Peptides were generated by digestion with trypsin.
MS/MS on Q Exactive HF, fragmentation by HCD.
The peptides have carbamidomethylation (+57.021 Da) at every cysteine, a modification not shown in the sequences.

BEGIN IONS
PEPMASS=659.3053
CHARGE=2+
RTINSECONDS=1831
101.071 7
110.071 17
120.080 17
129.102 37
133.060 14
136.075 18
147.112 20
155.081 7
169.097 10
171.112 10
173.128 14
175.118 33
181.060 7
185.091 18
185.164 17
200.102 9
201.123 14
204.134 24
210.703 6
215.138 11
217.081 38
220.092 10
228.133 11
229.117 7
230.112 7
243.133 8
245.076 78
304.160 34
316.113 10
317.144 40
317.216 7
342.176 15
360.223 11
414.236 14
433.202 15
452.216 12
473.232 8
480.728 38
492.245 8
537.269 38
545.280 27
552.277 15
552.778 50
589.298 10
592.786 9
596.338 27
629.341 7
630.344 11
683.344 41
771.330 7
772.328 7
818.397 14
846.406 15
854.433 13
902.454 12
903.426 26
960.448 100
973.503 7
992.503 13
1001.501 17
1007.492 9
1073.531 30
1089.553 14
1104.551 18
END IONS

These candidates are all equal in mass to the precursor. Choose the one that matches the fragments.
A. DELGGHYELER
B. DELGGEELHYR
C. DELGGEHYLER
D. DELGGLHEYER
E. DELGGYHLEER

Answer: E
The matched b and y ions number 11 for A, 9 for B, 10 for C, 10 for D and 14 for E.

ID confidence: 0.99
Ions assigned:
960.448 → y8
245.076 → b2
683.344 → y5
537.269 → y9^2
480.728 → y8^2
217.081 → a2
304.160 → y2
175.118 → y1
1073.531 → y9
903.426 → y7
136.075 → imm. Y
110.071 → imm. H
846.406 → y6
433.202 → y3
342.176 → y5^2
452.216 → y7^2
215.138 → EL-CO internal
228.133 → LGG internal
171.112 → LG internal
592.786 → y10-H2O^2
243.133 → EL internal
772.328 → b7